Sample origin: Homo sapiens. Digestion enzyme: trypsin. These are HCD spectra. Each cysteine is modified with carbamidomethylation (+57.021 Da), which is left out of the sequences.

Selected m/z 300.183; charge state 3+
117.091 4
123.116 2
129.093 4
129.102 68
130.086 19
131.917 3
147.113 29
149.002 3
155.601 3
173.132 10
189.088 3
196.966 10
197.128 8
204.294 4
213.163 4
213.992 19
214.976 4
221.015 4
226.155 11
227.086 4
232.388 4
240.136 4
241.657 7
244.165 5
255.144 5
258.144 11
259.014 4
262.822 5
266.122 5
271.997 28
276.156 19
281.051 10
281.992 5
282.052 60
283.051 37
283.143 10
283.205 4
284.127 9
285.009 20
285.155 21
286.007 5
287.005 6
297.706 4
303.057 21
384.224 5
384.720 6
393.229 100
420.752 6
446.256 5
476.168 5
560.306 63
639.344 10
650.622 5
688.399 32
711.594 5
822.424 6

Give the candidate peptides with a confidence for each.
IPKNGIEK
Conf.: 0.99

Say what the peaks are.
129.102: y1-H2O
130.086: y1-NH3
147.113: y1
258.144: y2-H2O
276.156: y2
285.155: NGI internal
384.224: y7-H2O²⁺
384.720: y7-NH3²⁺
393.229: y7²⁺
446.256: y4
560.306: y5
639.344: PKNGIE internal
688.399: y6

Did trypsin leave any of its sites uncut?
The sequence shows 1: after K3.

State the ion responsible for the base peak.
m/z 393.229 is y7²⁺: the last 7 residues (PKNGIEK), charge 2+.

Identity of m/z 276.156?
That's y2 at m/z 276.156, in other words the last 2 residues (EK), charge 1+.

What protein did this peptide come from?
Asparagine synthetase [glutamine-hydrolyzing] (ASNS, P08243), residues 438 to 445.